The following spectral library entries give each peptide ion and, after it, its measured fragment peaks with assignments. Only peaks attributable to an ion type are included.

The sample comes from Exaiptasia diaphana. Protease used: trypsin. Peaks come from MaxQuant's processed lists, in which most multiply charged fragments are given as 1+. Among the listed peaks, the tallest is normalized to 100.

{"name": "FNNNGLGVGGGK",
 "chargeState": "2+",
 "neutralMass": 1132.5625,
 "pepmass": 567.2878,
 "peakList": {"986.49": [2.6, "y11"], "969.48": [2.2, "y11-17"], "872.46": [10.3, "y10"], "855.43": [6.5, "y10-17"], "758.41": [2.3, "y9"], "644.37": [21.7, "y8"], "587.35": [9.3, "y7"], "474.27": [47.7, "y6"], "417.25": [13.5, "y5"], "318.18": [50.2, "y4"], "300.17": [2.1, "y4-18"], "286.11": [2.7, "int(NNG)"], "262.12": [16.6, "b2"], "261.16": [13.9, "y3"], "245.09": [11.0, "b2-17"], "229.09": [7.2, "int(NN)"], "204.13": [9.5, "y2"], "186.12": [3.0, "y2-18"], "147.11": [7.6, "y1"], "130.09": [4.6, "y1-17"], "129.10": [57.2, "y1-18"], "120.08": [100.0, "F immonium"]}}
Est. probability: 99%

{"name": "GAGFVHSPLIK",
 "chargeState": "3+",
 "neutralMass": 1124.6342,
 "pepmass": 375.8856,
 "peakList": {"997.58": [39.2, "y9"], "793.50": [4.5, "y7"], "694.42": [100.0, "y6"], "557.37": [27.1, "y5"], "470.33": [35.2, "y4"], "441.22": [14.3, "int(GFVH)"], "435.23": [6.3, "int(HSPL)"], "397.25": [14.3, "y7^2"], "324.23": [3.8, "int(PLI)"], "324.17": [4.9, "int(VHS)"], "298.18": [13.5, "int(SPL)"], "260.20": [19.8, "y2"], "237.13": [6.3, "int(VH)"], "225.10": [16.8, "int(HS)"], "211.14": [5.7, "int(PL)"], "205.10": [26.2, "int(GF)"], "177.10": [40.7, "int(GF-28)"], "147.11": [48.2, "y1"], "130.09": [34.6, "y1-17"], "129.10": [20.8, "y1-18"], "129.07": [45.2, "b2"], "120.08": [30.3, "F immonium"], "110.07": [19.0, "H immonium"], "101.07": [71.1, "a2"]}}
Est. probability: 99%